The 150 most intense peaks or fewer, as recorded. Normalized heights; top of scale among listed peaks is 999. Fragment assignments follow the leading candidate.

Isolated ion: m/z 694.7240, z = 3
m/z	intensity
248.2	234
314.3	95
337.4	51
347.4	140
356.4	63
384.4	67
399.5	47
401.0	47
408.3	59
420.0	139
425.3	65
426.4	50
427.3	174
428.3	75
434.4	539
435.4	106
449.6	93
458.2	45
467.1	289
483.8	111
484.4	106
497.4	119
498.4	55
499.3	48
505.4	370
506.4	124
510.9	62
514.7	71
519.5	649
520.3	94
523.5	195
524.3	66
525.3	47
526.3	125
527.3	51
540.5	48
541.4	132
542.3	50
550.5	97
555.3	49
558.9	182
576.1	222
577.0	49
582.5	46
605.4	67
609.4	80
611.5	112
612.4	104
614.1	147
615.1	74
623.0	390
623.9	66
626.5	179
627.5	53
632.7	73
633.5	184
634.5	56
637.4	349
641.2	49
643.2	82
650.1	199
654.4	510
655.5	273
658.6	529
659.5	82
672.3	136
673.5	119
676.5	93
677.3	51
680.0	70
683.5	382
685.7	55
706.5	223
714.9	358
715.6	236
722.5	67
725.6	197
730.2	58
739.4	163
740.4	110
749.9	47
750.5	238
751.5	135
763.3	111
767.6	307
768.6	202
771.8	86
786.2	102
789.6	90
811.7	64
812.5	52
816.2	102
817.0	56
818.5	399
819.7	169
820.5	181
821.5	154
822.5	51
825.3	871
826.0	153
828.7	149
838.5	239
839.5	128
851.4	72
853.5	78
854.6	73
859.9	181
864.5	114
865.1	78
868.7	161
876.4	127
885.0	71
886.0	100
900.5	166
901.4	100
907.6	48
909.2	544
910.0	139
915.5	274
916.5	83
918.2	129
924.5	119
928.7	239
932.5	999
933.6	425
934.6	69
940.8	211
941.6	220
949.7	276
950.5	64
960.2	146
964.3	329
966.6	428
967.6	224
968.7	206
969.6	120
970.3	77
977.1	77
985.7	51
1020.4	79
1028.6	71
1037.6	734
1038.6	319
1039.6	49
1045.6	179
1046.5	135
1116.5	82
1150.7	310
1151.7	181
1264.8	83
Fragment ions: 248.2 [y2]; 434.4 [y4]; 505.4 [y5]; 633.5 [y6]; 818.5 [y8]; 932.5 [y9]; 1045.6 [y10]; 523.5 [y10 2+]; 558.9 [y11 2+]; 623.0 [y12 2+]; 658.6 [y13 2+]; 714.9 [y14 2+]; 828.7 [y16 2+]; 885.0 [y17 2+]; 949.7 [y18 2+]; 427.3 [b4]; 541.4 [b5]; 654.4 [b6]; 767.6 [b7]; 838.5 [b8]; 966.6 [b9]; 1037.6 [b10]; 519.5 [b10 2+]; 1150.7 [b11]; 576.1 [b11 2+]; 1264.8 [b12]; 725.6 [b14 2+]; 789.6 [b15 2+]; 825.3 [b16 2+]; 868.7 [b17 2+]; 918.2 [b18 2+]; 1028.6 [y10-NH3]; 637.4 [b6-NH3]; 750.5 [b7-NH3]; 820.5 [b8-H2O]; 909.2 [b18-H2O 2+]; 626.5 [a6]; 435.4 [y4 iso1]; 506.4 [y5 iso1]; 542.3 [b5 iso1]; 634.5 [y6 iso1]; 655.5 [b6 iso1]; 751.5 [b7-NH3 iso1]; 839.5 [b8 iso1]; 933.6 [y9 iso1]; 967.6 [b9 iso1]; 1038.6 [b10 iso1]; 1046.5 [y10 iso1]; 1151.7 [b11 iso1]
Candidates, best first:
  LAELNILAQALNQGQASVTK: 0.99
Mods: none | Formula: C90H156N26O30 | Calculated mass: 2081.1481 Da | Mass error: +1.0 ppm | Matched intensity: 57% | Bonds covered: 16 of 19 | Measured neutral mass: 2081.150 Da | Residues whose order the peaks leave open: L1-A2, Q13-G14, T19-K20

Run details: Organisms in this study: Bathymodiolus thermophilus and Bathymodiolus azoricus. Experimental condition: material: gill tissue. The protease here was trypsin. The fragment scans are low resolution (about ±0.5 m/z).